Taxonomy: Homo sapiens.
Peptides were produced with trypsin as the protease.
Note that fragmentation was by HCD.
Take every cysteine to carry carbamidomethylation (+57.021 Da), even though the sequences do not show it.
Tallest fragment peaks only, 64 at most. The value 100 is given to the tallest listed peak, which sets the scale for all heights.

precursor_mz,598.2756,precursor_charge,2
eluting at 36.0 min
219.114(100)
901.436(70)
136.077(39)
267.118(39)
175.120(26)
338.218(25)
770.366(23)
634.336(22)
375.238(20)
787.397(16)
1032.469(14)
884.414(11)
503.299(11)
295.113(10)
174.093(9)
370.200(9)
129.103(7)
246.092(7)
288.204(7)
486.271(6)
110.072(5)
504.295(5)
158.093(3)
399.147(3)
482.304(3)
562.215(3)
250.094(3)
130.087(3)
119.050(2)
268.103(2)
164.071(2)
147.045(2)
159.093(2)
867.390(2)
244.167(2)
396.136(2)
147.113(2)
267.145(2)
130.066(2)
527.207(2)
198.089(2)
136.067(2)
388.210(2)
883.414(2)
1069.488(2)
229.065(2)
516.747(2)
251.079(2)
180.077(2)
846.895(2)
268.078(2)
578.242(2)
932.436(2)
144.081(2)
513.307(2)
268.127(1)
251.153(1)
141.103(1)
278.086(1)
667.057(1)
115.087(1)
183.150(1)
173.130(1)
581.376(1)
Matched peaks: imm(H) at 110.072 | imm(Y) at 136.077 | y1-NH3 at 158.093 | y1 at 175.120 | internal-MN at 246.092 | a2 at 267.118 | y2 at 288.204 | b2 at 295.113 | y3 at 375.238 | internal-NHM[+15.9949] at 399.147 | y4-NH3 at 486.271 | y4 at 503.299 | y8 2+ at 516.747 | internal-NHM[+15.9949]Q at 527.207 | y6-NH3 at 770.366 | y6 at 787.397 | y7-H2O at 883.414 | y7-NH3 at 884.414 | y7 at 901.436 | y8 at 1032.469
Peptide call: YMNHM[+15.9949]QSLR [55%] or YMNH[+15.9949]MQSLR [40%]
Same sequence; the site is what is uncertain.
Protein: E3 ubiquitin-protein ligase ARIH1 (ARIH1, Q9Y4X5)
Location: 421-429
Organism: Homo sapiens